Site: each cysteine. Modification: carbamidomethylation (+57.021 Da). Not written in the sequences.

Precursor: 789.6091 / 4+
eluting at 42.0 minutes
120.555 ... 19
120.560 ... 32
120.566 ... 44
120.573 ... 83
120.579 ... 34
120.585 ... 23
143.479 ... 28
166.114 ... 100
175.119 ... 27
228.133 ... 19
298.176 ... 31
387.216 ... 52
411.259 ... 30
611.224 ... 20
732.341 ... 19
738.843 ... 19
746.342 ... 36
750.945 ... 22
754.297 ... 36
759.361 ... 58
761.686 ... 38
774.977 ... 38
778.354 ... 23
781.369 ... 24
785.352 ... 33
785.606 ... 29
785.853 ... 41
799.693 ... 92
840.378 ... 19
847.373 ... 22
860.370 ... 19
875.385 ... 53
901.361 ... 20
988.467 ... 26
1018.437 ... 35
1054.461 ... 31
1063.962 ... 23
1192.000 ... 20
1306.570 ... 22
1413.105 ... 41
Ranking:
* RALTSDDDRPYADTDSM(diox)PEVDLDVDRR (confidence 35%)
Neutral mass: 3154.407 Da
Interpreted peaks:
y2++	166.114
y1	175.119
y6++	387.216
y12++	732.341
b13++	738.843
b7	759.361
p-NH3++++	785.352
p-NH3++++ M+1	785.606
p-NH3++++ M+2	785.853
y20+++	799.693
y14++	840.378
y18-H2O++	1054.461
b21++	1192.000
b25++	1413.105

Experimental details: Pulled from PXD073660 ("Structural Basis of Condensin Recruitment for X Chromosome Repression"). The sample derives from Caenorhabditis elegans. Experimental condition: treatment: BS3 cross-linking; dose: 0.5 mM BS3; extract: in-gel trypsin digest of cross-linked bands. enzyme=trypsin. Acquired on Orbitrap Ascend.